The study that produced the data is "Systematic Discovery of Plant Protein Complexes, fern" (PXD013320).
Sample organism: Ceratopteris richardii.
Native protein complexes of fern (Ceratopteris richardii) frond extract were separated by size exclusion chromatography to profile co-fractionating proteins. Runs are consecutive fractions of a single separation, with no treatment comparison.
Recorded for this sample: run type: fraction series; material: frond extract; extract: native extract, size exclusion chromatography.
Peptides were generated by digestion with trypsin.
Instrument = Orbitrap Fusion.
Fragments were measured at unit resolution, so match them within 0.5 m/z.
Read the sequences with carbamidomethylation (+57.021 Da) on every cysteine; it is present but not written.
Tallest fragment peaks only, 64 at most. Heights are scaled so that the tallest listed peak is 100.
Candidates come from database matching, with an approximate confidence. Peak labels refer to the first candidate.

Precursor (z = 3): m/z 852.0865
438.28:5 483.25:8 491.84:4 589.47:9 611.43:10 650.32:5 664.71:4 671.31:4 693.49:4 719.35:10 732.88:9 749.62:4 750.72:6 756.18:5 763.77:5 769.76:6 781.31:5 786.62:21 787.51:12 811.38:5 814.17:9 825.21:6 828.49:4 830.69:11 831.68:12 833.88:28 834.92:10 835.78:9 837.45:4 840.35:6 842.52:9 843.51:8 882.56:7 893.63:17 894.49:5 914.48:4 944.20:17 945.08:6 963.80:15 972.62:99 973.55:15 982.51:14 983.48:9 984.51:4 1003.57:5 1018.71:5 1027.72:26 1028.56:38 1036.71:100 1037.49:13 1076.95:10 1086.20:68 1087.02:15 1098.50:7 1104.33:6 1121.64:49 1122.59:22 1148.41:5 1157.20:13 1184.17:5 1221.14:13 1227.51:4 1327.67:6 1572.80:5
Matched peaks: 719.35 = y7, 882.56 = y8 +Y, 1098.50 = y10 +DT, 1227.51 = y11 +E, 1572.80 = y14 +PTM(+15.99), 893.63 = y16(2+) +GR, 944.20 = y17(2+) +T, 972.62 = y18(2+) +G, 1036.71 = y19(2+) +Q, 1086.20 = y20(2+) +V, 1121.64 = y21(2+) +A, 1157.20 = y22(2+) +A, 1221.14 = y24(2+) +GA, 483.25 = b6, 611.43 = b7 +Q, 982.51 = b11, 491.84 = b11(2+), 1327.67 = b14 +PTM(+15.99), 786.62 = b16(2+) +ED, 1018.71 = b20(2+), 1027.72 = y19-H2O(2+), 1076.95 = y20-H2O(2+), 650.32 = b8-H2O
What it could be:
1. IGAAAVQGTGRPTM(+15.99)EDTYSIDVASK 0.99
Chemical formula: C107H176N30O40S
Mass error: -0.2 ppm
Explained intensity: 59%
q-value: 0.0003
Species: Ceratopteris richardii
Neutral mass: 2553.238 Da
Residues the ladder does not order: G2-A3, G10-R11, P12-M14, S19-I20, D21-K25